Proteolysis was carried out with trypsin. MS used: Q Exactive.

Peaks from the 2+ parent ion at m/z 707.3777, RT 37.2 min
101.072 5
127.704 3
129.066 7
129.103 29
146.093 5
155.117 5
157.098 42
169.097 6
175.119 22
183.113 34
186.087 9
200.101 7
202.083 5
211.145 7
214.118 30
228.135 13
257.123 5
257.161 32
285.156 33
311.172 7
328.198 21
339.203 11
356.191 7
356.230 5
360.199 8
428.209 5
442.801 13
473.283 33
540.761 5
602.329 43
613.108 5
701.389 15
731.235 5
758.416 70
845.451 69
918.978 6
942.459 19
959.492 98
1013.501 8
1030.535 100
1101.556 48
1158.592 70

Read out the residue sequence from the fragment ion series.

Precursor m/z 707.3777, charge 2+, neutral mass 1412.741 Da.

y ions: C-terminus first, starting mass water plus a proton (19.018):
y1 175.119: +156.101 = R
y3 360.199: +185.080 = a gap that could be A + N, or G + Q
y4 473.283: +113.084 = L/I
y5 602.329: +129.046 = E
y6 701.389: +99.060 = V
y7 758.416: +57.027 = G
y8 845.451: +87.035 = S
y9 959.492: +114.041 = N
y10 1030.535: +71.043 = A
y11 1101.556: +71.021 = A
y12 1158.592: +57.036 = G
Gap between the last y ion and the whole peptide (MH+): 255.16 = a gap that could be R + V

Partial sequence: <255.16>GAANSGVEL<185.080>R. L stands for leucine or isoleucine, which have the same mass.

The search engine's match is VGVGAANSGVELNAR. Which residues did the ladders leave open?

VGV accounts for the 255.16 gap (calc. 255.158).
NA accounts for the 185.080 gap (calc. 185.080).
The peptide's calculated mass is 1412.737 Da.

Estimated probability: 99%
Identified fragments:
y1 175.119
y3 360.199
y4 473.283
y5 602.329
y6 701.389
y7 758.416
y8 845.451
y9 959.492
y10 1030.535
y11 1101.556
y12 1158.592
b2 157.098
y9-17 942.459
y10-17 1013.501
a2 129.103
internal-GA-28 101.072
internal-GA 129.066
internal-AN 186.087
internal-GAA 200.101
internal-NS 202.083
internal-GVG 214.118
internal-LN 228.135
internal-AAN 257.123
internal-GVGA 285.156